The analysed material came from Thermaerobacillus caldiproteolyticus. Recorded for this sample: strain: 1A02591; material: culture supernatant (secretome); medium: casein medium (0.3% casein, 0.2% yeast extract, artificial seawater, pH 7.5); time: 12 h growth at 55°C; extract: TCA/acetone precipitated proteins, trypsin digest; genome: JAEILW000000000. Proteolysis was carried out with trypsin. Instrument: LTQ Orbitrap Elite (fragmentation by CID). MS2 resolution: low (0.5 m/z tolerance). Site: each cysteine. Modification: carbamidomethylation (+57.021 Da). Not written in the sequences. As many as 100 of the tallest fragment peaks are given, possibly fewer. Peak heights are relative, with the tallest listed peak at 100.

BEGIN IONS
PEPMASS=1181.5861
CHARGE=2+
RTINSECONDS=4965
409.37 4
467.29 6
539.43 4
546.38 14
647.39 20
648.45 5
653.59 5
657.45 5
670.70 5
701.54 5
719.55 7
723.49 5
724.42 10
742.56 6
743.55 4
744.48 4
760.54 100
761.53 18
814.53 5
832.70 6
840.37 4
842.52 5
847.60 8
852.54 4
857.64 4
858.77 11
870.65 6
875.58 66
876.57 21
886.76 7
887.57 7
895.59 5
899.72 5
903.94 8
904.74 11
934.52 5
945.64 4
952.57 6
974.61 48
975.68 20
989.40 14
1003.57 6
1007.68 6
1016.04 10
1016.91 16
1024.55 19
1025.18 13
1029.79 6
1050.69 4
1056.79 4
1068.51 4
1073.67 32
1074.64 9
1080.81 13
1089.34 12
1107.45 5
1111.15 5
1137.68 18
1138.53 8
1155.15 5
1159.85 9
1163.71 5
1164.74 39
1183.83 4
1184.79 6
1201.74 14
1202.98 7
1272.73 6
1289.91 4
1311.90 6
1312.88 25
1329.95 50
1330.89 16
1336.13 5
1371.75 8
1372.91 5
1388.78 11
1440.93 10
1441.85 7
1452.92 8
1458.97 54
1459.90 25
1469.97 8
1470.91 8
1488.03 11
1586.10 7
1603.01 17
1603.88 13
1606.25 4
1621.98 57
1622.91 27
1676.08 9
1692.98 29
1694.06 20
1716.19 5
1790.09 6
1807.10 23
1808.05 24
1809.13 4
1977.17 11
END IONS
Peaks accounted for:
y4	546.38
y5	647.39
y6	760.54
y7	875.58
y8	974.61
y9	1073.67
y10	1201.74
y11	1329.95
y12	1458.97
y13	1621.98
y14	1692.98
y15	1807.10
y15²⁺	903.94
y17	1977.17
y17²⁺	989.40
y18²⁺	1024.55
y19²⁺	1089.34
b13	1388.78
y6-H2O	742.56
y7-H2O	857.64
y10-H2O	1183.83
y10-NH3	1184.79
y11-H2O	1311.90
y11-NH3	1312.88
y12-H2O	1440.93
b6-NH3	539.43
b8-H2O	723.49
b8-NH3	724.42
b9-NH3	887.57
b12-NH3	1272.73
b13-NH3	1371.75
y5 isotope	648.45
y6 isotope	761.53
y8 isotope	975.68
y9 isotope	1074.64
y11 isotope	1330.89
b13-NH3 isotope	1372.91
y12 isotope	1459.90
y13 isotope	1622.91
y14 isotope	1694.06
y15 isotope	1808.05
Peptide call: ANEAGLNAYEQQVVDLTNKER (0.99)
Chemical formula: C99H160N30O37; Theoretical neutral mass: 2361.1561 Da; Matched intensity: 65%; Cleavages seen: 15 of 20; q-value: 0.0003; Protein match: Putative YkwD family protein (HNR31_002365, A0A7W0BZG6); Position in protein: 112-132; Protein's organism: Thermaerobacillus caldiproteolyticus; Precursor neutral mass: 2361.158 Da; Residues whose order the peaks leave open: A1-N2, G5-L6, N18-R21